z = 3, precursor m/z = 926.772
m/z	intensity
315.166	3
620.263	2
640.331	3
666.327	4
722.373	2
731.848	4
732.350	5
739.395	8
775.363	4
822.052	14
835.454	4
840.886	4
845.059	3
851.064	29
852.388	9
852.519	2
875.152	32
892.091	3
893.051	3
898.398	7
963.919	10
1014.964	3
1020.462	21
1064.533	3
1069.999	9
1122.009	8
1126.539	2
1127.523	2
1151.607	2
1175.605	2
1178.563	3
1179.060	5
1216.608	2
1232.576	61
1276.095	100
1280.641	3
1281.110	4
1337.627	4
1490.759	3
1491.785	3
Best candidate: NISPDLVLMDMSMPMIDGWEATRR [0.90]
Elemental formula: C118H192N32O37S4 | Calculated mass: 2777.3009 Da | Bonds covered: 11 of 23 | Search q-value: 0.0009 | Measured neutral mass: 2777.294 Da | Residues the ladder does not order: N1-I2, P4-D5, P14-R24
Explained peaks: 315.17 b3, 640.33 b6, 666.33 y11^2, 722.37 b7-17, 731.85 y12^2, 732.35 y12^2 M+1, 739.40 b7, 775.36 y13^2, 822.05 y21^3, 835.45 b8-17, 840.89 y14^2, 851.06 y22^3, 898.40 y15^2, 963.92 y16^2, 1020.46 y17^2, 1070.00 y18^2, 1126.54 y19^2, 1232.58 y21^2, 1276.10 y22^2

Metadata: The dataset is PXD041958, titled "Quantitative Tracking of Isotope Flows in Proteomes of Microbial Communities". Chemoautotrophic acid mine drainage biofilms grown in laboratory bioreactors with (15NH4)2SO4 as nitrogen source; whole-cell protein extract digested and analysed by LC-MS/MS on an LTQ Orbitrap Velos with Orbitrap MS2. Sample details: organism: acid mine drainage microbial community; material: biofilm; time: time point 0; setting: laboratory bioreactor, 40 °C, aerobic. Protease used: trypsin. The instrument was LTQ Orbitrap Velos, and the fragmentation method was CID.